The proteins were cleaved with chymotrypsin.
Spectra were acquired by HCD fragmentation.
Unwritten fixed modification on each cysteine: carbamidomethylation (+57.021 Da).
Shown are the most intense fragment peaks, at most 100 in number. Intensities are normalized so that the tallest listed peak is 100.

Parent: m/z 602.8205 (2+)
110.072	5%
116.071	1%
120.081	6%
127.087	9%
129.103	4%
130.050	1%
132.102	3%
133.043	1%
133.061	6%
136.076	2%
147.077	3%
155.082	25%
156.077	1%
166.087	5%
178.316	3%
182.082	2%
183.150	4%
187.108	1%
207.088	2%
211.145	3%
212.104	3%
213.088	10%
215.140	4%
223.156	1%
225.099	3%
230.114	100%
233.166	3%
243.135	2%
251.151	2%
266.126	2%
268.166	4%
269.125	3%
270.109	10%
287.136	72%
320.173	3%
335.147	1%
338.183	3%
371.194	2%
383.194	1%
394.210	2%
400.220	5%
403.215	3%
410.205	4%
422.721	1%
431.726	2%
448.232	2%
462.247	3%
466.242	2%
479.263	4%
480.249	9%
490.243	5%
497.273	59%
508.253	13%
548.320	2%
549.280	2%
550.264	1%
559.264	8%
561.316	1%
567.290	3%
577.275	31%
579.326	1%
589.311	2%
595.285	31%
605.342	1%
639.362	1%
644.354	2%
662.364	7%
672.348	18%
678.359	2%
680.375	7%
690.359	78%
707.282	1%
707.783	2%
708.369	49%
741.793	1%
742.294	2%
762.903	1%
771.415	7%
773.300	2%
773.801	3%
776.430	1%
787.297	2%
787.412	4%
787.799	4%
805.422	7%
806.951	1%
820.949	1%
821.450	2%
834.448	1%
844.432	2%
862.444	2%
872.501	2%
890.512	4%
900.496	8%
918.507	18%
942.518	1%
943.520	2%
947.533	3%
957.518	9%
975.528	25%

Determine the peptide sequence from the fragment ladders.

The uncharged mass of the precursor at m/z 602.8205 (2+) is 1203.626 Da.

y series, read from the C-terminus, starting from water plus a proton (19.018):
y1 133.061: +114.043 = N
y2 230.114: +97.053 = P
y3 287.136: +57.022 = G
y4 400.220: +113.084 = L/I
y5 497.273: +97.053 = P
y(n) 834.448: +337.175 = residues not identified by this step
Going from the last y ion to the whole peptide (MH+): 370.19 = residues not identified by this step

b fragments, read from the N-terminus, starting with one proton (1.007):
b2 243.135: +242.128 = a gap consistent with E + L/I, or K + N
b3 371.194: +128.059 = Q
b4 508.253: +137.059 = H
b5 595.285: +87.032 = S
b6 708.369: +113.084 = L/I
b7 805.422: +97.053 = P
b8 918.507: +113.085 = L/I
b9 975.528: +57.021 = G
Remainder from the last b ion to MH+ minus water: 211.10 = a gap consistent with N + P

That gives [gap 242.128]QHSLPLGPN; these steps do not settle the rest. L stands for leucine or isoleucine, which have the same mass.

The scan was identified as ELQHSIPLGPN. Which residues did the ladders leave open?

242.128 = EL (calculated 242.127)
Total: 1203.625 Da calculated, 1203.626 Da from the precursor.

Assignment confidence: confident
Interpreted peaks: y1 at 133.061; y2 at 230.114; y3 at 287.136; y4 at 400.220; y5 at 497.273; y8 at 834.448; b2 at 243.135; b3 at 371.194; b4 at 508.253; b5 at 595.285; b6 at 708.369; b7 at 805.422; b7^2 at 403.215; b8 at 918.507; b9 at 975.528; y2-18 at 212.104; y2-17 at 213.088; y3-18 at 269.125; y3-17 at 270.109; y4-17 at 383.194; y5-17 at 480.249; b4-18 at 490.243; b5-18 at 577.275; b6-18 at 690.359; b7-18 at 787.412; b7-18^2 at 394.210; b8-18 at 900.496; b9-18 at 957.518; b9-18^2 at 479.263; a2 at 215.140; a5 at 567.290; a6 at 680.375; a8 at 890.512; a9 at 947.533; internal-GP-28 at 127.087; internal-GP at 155.082; internal-IP-28 at 183.150; internal-HS-18 at 207.088; internal-IP at 211.145; internal-HS at 225.099; internal-QH at 266.126; internal-PLG at 268.166; internal-HSI-18 at 320.173; internal-HSI at 338.183; internal-LQHS at 466.242; immonium H at 110.072